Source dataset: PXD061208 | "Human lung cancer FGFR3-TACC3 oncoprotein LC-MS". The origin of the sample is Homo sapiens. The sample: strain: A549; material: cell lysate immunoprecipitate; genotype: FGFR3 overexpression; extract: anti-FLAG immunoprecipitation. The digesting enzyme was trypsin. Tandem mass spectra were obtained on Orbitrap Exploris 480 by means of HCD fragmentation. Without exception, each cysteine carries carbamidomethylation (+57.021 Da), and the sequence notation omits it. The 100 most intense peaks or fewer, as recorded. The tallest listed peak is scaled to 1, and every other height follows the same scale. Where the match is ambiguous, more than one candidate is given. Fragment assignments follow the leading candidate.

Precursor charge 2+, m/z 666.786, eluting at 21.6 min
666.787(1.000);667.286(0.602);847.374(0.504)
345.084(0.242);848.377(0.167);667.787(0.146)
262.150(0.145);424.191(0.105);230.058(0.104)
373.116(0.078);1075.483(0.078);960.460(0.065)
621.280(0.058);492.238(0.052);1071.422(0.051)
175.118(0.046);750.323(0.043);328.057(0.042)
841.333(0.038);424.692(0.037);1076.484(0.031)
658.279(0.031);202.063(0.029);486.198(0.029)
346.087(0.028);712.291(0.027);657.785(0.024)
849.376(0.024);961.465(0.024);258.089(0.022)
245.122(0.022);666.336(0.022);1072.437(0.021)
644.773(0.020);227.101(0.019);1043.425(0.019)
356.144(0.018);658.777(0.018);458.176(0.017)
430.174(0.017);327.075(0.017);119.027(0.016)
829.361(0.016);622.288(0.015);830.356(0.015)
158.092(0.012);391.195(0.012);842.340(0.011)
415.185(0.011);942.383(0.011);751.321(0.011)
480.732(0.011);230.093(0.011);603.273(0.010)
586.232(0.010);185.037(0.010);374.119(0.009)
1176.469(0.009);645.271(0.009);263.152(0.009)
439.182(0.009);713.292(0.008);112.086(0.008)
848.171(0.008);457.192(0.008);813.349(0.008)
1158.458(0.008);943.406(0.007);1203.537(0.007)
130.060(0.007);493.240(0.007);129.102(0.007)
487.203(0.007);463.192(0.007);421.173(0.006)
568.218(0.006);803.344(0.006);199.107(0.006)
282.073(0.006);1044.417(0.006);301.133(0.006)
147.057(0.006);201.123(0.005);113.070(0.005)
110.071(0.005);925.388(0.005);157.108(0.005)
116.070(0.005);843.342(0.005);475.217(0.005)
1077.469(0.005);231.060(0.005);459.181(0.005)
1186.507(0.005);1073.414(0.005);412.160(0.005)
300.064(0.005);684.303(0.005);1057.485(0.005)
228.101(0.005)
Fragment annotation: nothing assigned
Candidate: no confident match
Neutral mass: 1331.557 Da